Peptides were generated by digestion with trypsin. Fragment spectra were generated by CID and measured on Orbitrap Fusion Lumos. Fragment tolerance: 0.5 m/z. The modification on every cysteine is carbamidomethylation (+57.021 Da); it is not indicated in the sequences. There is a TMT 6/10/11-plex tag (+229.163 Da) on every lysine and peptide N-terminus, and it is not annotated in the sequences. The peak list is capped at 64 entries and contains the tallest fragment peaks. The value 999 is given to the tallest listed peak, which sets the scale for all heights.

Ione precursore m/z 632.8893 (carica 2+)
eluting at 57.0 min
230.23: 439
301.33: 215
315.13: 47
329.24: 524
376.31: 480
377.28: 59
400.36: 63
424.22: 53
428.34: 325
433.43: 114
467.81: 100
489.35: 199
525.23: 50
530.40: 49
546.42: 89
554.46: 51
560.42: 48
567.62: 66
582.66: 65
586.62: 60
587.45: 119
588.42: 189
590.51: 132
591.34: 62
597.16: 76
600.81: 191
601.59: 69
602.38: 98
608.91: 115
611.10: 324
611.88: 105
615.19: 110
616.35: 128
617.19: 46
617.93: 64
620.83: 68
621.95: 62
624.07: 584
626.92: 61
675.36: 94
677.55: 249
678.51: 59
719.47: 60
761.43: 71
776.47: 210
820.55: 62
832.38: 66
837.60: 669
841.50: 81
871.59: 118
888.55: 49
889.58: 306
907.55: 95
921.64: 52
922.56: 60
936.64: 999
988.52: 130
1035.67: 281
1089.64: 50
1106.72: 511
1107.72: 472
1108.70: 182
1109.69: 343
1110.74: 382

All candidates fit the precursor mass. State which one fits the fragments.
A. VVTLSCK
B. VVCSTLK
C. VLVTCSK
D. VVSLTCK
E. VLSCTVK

Pick B, VVCSTLK.

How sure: confident
Identified fragments: 301.33 -> a1 | 329.24 -> b1 | 376.31 -> y1 | 377.28 -> y1+i | 400.36 -> a2 | 428.34 -> b2 | 489.35 -> y2 | 560.42 -> a3 | 588.42 -> b3 | 590.51 -> y3 | 591.34 -> y3+i | 624.07 -> parent-H2O^2 | 675.36 -> b4 | 677.55 -> y4 | 678.51 -> y4+i | 776.47 -> b5 | 820.55 -> y5-NH3 | 837.60 -> y5 | 871.59 -> b6-H2O | 889.58 -> b6 | 936.64 -> y6